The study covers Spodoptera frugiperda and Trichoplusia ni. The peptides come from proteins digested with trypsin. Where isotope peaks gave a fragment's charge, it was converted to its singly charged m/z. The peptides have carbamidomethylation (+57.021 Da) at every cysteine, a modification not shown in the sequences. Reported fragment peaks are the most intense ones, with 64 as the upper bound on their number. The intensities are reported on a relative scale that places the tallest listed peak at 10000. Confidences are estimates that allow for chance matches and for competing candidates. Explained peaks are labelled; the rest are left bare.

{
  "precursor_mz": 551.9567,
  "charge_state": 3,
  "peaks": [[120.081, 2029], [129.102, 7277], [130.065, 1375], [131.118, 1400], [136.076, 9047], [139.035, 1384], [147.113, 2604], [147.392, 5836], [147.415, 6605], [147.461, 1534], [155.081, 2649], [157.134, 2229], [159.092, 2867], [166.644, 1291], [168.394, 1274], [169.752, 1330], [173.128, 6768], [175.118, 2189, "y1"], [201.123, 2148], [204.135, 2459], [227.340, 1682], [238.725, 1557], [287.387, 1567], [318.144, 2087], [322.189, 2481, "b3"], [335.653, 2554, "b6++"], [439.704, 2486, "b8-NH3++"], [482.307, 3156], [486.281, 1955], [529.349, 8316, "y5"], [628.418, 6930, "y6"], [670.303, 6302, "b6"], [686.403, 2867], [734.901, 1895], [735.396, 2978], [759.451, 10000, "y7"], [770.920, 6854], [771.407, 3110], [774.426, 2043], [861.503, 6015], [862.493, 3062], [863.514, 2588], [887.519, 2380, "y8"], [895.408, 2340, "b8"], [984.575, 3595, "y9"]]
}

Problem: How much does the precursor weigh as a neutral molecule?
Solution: 1652.848 Da, where the mass equals 3 times (m/z − 1.00728).

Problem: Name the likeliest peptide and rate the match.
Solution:
* HAIM(ox)NSPQMVAALVR - 0.99

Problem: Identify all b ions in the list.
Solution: b3, b6 and b8.

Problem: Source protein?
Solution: Armadillo segment polarity protein (SFRICE_013702, A0A2H1WLR9, Spodoptera frugiperda), residues 195 to 209 (shared; other genes: 2).